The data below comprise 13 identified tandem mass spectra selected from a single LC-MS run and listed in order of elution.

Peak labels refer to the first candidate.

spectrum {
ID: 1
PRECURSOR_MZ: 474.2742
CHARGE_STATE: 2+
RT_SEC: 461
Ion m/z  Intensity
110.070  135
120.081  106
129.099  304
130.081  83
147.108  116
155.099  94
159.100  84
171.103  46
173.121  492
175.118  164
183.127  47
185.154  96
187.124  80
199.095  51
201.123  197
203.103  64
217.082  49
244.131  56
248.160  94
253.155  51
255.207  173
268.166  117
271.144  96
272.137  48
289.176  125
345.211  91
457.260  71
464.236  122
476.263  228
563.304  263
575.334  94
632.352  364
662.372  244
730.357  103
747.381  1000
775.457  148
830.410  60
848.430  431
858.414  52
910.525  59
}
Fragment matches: y2 248.160; y4 464.236; y5 563.304; y6 662.372; y7 775.457; b3-H2O 268.166
Rank 1: ATLVVSETK 99%
Error: +0.4 ppm; Bond coverage: 5 of 8; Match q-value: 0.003; Observed mass: 946.534 Da; Order not fixed by the main ion series: A1-T2, S6-E7, T8-K9

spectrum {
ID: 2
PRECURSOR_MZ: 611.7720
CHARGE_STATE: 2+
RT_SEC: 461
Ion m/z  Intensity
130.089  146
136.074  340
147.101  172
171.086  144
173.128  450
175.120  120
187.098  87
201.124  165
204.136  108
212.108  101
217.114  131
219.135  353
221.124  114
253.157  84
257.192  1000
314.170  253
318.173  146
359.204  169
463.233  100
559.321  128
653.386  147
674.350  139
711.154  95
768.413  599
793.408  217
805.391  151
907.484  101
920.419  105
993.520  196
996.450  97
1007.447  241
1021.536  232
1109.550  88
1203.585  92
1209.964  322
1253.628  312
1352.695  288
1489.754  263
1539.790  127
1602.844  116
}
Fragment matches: y1 175.120; y3 359.204; y5 559.321; y6 674.350; y7 805.391; y8 920.419; y9 1007.447
Rank 1: TNSDMDSIPSR 90%
Error: -0.1 ppm; Bond coverage: 7 of 10; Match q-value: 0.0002; Observed mass: 1221.529 Da; Order not fixed by the main ion series: T1-N2, S7-I8, P9-S10

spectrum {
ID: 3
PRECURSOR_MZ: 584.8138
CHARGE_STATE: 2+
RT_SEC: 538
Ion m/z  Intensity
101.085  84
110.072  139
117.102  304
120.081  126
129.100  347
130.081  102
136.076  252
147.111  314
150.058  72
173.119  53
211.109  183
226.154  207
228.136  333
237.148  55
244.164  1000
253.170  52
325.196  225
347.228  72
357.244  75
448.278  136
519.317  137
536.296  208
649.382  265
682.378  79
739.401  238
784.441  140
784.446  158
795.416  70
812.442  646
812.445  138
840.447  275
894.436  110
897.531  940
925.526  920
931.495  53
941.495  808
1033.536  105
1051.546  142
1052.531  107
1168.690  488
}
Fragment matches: y1 147.111; y3 347.228; y4 448.278; y5 519.317; y6 682.378; y7 739.401; y8 840.447; y9 941.495; b2 228.136; y10-H2O 1051.546; y10-NH3 1052.531; b2-NH3 211.109; Y immonium 136.076
Rank 1: VQTTGYATSLK 99%
Error: -0.4 ppm; Bond coverage: 8 of 10; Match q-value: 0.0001; Observed mass: 1167.613 Da; Order not fixed by the main ion series: V1-Q2, S9-L10

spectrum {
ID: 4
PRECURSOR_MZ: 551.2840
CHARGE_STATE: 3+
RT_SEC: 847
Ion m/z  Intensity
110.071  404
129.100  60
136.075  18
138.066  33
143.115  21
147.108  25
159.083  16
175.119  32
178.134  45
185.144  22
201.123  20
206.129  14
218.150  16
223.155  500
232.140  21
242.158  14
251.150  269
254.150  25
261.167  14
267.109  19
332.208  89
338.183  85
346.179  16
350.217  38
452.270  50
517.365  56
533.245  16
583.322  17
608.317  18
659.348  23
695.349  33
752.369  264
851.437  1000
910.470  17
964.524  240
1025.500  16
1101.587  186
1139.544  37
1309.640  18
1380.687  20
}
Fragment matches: y2 218.150; y5 583.322; y8 910.470; y9 1025.500; y10 1139.544; y12 1309.640; y13 1380.687; y2-NH3 201.123; b3-H2O 254.150; H immonium 110.071
Rank 1: ASIAGLNDNNVEHVAK 90%
Error: -1.4 ppm; Bond coverage: 7 of 15; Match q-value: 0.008; Observed mass: 1650.830 Da; Order not fixed by the main ion series: A1-I3, G5-L6, N9-V11, E12-V14, A15-K16

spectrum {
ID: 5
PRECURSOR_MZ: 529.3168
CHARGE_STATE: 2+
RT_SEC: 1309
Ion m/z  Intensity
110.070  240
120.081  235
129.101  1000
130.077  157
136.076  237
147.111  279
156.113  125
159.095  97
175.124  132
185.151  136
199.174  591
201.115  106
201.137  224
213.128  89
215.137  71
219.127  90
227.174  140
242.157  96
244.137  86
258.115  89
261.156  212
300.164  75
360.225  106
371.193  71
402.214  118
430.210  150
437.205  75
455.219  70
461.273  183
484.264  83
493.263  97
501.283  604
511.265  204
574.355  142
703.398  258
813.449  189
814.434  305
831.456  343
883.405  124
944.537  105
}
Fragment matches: y1 147.111; y2 261.156; y3 360.225; y4 461.273; y5 574.355; y6 703.398; y7 831.456; y8 944.537; b2 227.174; y1-H2O 129.101; y7-H2O 813.449; y7-NH3 814.434; int LQE 371.193
Rank 1: LLQELTVNK 99%
Error: +1.1 ppm; Bond coverage: 8 of 8; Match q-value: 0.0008; Observed mass: 1056.619 Da; Order not fixed by the main ion series: none

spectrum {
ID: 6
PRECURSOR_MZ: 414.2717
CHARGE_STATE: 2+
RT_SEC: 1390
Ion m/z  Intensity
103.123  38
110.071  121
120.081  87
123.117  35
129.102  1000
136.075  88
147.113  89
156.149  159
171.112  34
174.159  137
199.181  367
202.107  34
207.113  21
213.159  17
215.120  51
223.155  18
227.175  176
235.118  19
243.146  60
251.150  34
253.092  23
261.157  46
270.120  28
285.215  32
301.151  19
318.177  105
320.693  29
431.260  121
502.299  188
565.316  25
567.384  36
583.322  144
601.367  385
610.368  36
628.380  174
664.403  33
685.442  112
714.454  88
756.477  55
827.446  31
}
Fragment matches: y1 147.113; y2 261.157; y3 318.177; y4 431.260; y5 502.299; y6 601.367; y7 714.454; b2 227.175; b6 567.384; y1-H2O 129.102; y2-H2O 243.146; y3-NH3 301.151; b7-NH3 664.403; a2 199.181
Rank 1: LLVALGNK 99%
Error: +1.5 ppm; Bond coverage: 7 of 7; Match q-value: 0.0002; Observed mass: 826.529 Da; Order not fixed by the main ion series: none

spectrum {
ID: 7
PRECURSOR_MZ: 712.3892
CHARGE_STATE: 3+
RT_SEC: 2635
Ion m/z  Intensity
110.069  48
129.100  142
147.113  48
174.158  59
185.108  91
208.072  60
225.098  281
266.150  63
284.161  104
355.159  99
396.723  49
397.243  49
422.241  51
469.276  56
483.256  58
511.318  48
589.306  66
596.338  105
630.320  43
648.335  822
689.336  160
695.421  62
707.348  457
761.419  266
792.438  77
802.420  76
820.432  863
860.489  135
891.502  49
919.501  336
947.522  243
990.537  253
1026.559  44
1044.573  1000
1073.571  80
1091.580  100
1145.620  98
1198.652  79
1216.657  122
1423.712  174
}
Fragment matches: y1 147.113; y3 422.241; y5 648.335; y6 761.419; y7 860.489; y8 947.522; y9 1044.573; y10 1145.620; y11 1216.657; b2 225.098; b7 707.348; b8 820.432; b9 919.501; b10 990.537; b11 1091.580; y5-H2O 630.320; y9-H2O 1026.559; y11-H2O 1198.652; b7-H2O 689.336; b8-H2O 802.420; b11-H2O 1073.571; a8 792.438; a9 891.502; int PSV-H2O 266.150; int PSV 284.161; int PEQ 355.159; int PSVL 397.243; int PLGSQ 483.256; int PLGSQL 596.338
Rank 1: SHPLGSQLVATPSVLPEQFK 99%
Error: +1.6 ppm; Bond coverage: 12 of 19; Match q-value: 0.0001; Observed mass: 2134.146 Da; Order not fixed by the main ion series: S1-H2, P3-Q7, P16-E17, Q18-F19

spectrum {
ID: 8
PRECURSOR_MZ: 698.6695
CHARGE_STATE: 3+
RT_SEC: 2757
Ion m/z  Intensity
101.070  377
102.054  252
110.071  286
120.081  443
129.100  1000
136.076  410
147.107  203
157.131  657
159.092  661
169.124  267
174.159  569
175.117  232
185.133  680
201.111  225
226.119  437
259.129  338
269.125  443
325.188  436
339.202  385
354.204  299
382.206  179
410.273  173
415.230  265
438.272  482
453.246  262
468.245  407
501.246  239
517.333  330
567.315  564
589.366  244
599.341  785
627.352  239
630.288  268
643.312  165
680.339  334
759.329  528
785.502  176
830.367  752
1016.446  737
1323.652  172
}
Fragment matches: y1 175.117; y3 501.246; y4 630.288; y5 759.329; y6 830.367; y7 1016.446; a2 157.131; int APG 226.119; int PGN 269.125; int NIP 325.188; int IAPG 339.202; int PGNI 382.206; E immonium 102.054; Y immonium 136.076; W immonium 159.092
Rank 1: AIAPGNIPNTEWAEEYYR 90%
Error: +0.6 ppm; Bond coverage: 6 of 17; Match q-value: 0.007; Observed mass: 2092.987 Da; Order not fixed by the main ion series: A1-E11

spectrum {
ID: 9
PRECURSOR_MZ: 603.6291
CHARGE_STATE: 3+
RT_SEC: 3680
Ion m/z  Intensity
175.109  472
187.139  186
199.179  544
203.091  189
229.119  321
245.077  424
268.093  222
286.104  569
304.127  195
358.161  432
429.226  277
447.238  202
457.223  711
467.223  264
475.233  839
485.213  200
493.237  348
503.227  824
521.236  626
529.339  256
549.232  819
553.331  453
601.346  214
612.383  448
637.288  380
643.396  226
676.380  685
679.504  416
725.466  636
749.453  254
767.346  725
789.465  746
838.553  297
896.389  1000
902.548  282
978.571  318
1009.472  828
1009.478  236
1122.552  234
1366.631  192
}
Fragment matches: y3 467.223; y5 767.346; y6 896.389; y7 1009.472; y8 1122.552; y10 1366.631
Rank 1: ETVLDELLEYHYER 90%
Error: +1.5 ppm; Bond coverage: 6 of 13; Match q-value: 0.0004; Observed mass: 1807.865 Da; Order not fixed by the main ion series: E1-L4, D5-E6, Y10-H11, Y12-R14

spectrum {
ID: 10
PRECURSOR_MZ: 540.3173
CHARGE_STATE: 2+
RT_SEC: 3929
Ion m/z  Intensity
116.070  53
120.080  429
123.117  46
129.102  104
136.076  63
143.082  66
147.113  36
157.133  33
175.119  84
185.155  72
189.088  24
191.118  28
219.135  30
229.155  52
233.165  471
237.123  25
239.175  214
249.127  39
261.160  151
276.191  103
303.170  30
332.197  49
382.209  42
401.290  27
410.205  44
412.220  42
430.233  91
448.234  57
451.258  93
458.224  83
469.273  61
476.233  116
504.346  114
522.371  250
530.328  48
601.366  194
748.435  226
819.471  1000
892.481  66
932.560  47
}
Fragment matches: y1 175.119; y3 401.290; y4 530.328; y5 601.366; y6 748.435; y7 819.471; y8 932.560; b2 261.160; b3 332.197; a2 233.165; F immonium 120.080
Rank 1: FIAFAELLR 99%
Error: +2.3 ppm; Bond coverage: 7 of 8; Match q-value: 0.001; Observed mass: 1078.620 Da; Order not fixed by the main ion series: none

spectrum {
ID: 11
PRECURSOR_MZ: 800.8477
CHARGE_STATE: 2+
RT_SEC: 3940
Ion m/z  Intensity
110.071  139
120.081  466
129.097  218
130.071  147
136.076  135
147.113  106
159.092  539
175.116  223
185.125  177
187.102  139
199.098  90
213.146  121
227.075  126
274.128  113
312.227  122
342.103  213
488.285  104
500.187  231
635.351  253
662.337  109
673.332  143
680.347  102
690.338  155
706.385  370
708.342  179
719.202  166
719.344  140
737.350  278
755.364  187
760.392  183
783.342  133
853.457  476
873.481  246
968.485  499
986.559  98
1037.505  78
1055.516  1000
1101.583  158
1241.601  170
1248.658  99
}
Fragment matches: y1 175.116; y4 488.285; y5 635.351; y6 706.385; y7 853.457; y8 968.485; y9 1055.516; y10 1241.601; y9-H2O 1037.505; F immonium 120.081; W immonium 159.092
Rank 1: EDDWSDFAFEAIR 99%
Error: -2.1 ppm; Bond coverage: 8 of 12; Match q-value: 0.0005; Observed mass: 1599.681 Da; Order not fixed by the main ion series: E1-D3, E10-I12

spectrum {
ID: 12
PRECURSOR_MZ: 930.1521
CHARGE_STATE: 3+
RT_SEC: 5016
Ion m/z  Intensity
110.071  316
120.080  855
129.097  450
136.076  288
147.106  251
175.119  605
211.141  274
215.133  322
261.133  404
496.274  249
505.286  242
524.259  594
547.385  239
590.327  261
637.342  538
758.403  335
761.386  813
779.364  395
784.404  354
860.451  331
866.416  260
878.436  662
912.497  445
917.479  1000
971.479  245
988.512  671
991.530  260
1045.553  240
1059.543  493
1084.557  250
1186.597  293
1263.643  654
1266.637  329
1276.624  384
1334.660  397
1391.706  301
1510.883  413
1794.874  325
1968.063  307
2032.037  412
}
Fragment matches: y1 175.119; y5 590.327; y7 761.386; y8 860.451; y9 917.479; y10 988.512; y11 1059.543; y13 1263.643; y14 1391.706; b10 971.479; b11 1084.557; y24-H2O++ 1186.597; b13-H2O 1266.637; F immonium 120.080
Rank 1: ELGVLADGDTIVTIQGFAAGVGNSNTLR 90%
Error: -2.1 ppm; Bond coverage: 11 of 27; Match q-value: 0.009; Observed mass: 2787.434 Da; Order not fixed by the main ion series: E1-T10, V12-I14, G16-F17, G22-N23, S24-L27

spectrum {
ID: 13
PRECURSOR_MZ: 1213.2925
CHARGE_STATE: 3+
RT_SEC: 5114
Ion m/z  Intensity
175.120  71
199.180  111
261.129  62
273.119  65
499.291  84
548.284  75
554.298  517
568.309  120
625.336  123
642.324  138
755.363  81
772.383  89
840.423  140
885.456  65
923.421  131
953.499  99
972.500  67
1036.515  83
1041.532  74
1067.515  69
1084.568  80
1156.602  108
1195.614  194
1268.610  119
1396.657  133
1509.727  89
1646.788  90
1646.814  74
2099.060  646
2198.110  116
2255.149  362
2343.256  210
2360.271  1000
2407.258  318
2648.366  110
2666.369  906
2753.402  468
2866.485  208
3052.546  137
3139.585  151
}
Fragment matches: y1 175.120; y4 548.284; y8 923.421; y9 1036.515; y11 1268.610; y12 1396.657; y13 1509.727; y13++ 755.363; y14 1646.788; y18 2099.060; y19 2198.110; y20 2255.149; y24 2666.369; y25 2753.402; y26 2866.485; y28 3052.546; y29 3139.585; b5 499.291; b8 772.383; b9 885.456; b10 972.500; b12 1156.602; y18-NH3++ 1041.532; y24-H2O 2648.366; b6-H2O 568.309; b7-H2O 625.336; a2 199.180; int SNA 273.119
Rank 1: LISNASGELSPSQVGVPIIEHLQTMLSSSNPFER 99%
Error: +2.7 ppm; Bond coverage: 17 of 33; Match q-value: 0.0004; Observed mass: 3636.856 Da; Order not fixed by the main ion series: L1-A5, G7-E8, P11-S12, Q13-V14, P17-E20, T24-M25, S27-N30, P31-E33

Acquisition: Digestion: trypsin.